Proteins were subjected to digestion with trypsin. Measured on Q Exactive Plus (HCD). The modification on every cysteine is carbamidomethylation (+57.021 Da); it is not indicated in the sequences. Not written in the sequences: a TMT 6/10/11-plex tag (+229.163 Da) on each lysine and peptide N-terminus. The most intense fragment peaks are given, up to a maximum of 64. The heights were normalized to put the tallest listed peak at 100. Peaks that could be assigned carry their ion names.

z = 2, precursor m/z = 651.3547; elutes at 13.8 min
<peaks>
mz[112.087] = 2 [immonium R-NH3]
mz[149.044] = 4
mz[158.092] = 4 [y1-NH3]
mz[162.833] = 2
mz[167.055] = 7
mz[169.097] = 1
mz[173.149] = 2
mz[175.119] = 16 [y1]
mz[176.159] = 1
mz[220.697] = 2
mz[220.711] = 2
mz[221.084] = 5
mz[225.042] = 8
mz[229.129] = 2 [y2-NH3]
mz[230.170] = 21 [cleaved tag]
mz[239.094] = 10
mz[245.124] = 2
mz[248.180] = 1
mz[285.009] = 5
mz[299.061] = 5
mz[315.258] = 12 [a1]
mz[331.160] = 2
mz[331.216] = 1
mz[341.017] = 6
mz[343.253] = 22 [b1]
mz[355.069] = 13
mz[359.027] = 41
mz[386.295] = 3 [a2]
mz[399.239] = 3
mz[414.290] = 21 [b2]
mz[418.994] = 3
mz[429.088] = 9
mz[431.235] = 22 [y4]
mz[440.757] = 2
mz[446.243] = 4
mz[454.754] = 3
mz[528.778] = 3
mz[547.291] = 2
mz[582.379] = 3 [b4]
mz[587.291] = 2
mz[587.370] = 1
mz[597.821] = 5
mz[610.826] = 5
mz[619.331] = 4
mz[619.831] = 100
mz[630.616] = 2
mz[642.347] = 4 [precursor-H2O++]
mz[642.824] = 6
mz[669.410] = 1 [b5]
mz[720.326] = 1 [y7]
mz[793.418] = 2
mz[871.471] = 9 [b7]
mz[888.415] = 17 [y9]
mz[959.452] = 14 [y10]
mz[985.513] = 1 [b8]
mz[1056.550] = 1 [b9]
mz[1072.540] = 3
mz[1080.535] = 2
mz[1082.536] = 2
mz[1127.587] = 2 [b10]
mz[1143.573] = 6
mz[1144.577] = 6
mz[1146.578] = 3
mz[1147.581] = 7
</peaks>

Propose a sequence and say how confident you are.
IAPASSDNAAR - high, 99%